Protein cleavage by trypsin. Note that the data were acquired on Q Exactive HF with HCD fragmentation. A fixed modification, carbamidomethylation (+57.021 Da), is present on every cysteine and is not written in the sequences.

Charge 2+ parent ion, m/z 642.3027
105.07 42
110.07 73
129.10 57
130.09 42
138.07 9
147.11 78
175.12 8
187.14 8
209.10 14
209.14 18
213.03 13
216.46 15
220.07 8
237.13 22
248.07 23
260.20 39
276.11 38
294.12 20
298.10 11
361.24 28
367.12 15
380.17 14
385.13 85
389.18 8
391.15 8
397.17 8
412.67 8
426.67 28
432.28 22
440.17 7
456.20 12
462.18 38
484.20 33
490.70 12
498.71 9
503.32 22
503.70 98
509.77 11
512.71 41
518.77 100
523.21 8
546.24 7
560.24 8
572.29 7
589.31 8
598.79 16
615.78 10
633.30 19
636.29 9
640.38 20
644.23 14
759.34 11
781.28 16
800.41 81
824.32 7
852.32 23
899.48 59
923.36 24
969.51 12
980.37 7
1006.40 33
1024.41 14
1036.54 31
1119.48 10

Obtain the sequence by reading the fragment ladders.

From precursor m/z 642.3027 and charge 2+, the neutral mass comes to 1282.591 Da.

y series, read from the C-terminus, beginning at water plus a proton (19.018):
y1 147.11: +128.09 = K
y2 260.20: +113.09 = L/I
y3 361.24: +101.04 = T
y4 432.28: +71.04 = A
y5 503.32: +71.04 = A
y6 640.38: +137.06 = H
y7 800.41: +160.03 = C(+57.02)
y8 899.48: +99.07 = V
y9 1036.54: +137.06 = H
How far from the last y ion to MH+? 247.06 = a gap that could be C(+57.02) + S

b series, N-terminal end first, starting from the mass of a proton (1.007):
b2 248.07: +247.06 = a gap that could be C(+57.02) + S
b3 385.13: +137.06 = H
b4 484.20: +99.07 = V
b5 644.23: +160.03 = C(+57.02)
b6 781.28: +137.05 = H
b7 852.32: +71.04 = A
b8 923.36: +71.04 = A
b9 1024.41: +101.05 = T
Difference between MH+ less water and the last b ion: 241.18 = a gap that could be K + L/I

That gives {247.06}HVCHAATLK; these steps do not settle the rest. L = Leu or Ile.

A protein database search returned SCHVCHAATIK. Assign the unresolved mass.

247.06 Da is SC[Carbamidomethyl], whose residues add up to 247.063.
Peptide mass: 1282.591 Da (calculated).

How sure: 99%
Fragment assignments:
110.07  immonium H
129.10  y1-H2O
130.09  y1-NH3
147.11  y1
209.10  int. HA
209.14  int. HV-CO
220.07  a2
237.13  int. HV
248.07  b2
260.20  y2
298.10  int. CH
361.24  y3
367.12  b3-H2O
385.13  b3
391.15  b6²⁺
426.67  b7²⁺
432.28  y4
440.17  int. CHAA
456.20  a4
462.18  b8²⁺
484.20  b4
503.32  y5
503.70  b9-H2O²⁺
509.77  y9-H2O²⁺
512.71  b9²⁺
518.77  y9²⁺
560.24  b10-H2O²⁺
598.79  y10²⁺
633.30  prec-H2O²⁺
640.38  y6
644.23  b5
781.28  b6
800.41  y7
852.32  b7
899.48  y8
923.36  b8
1006.40  b9-H2O
1024.41  b9
1036.54  y9
1119.48  b10-H2O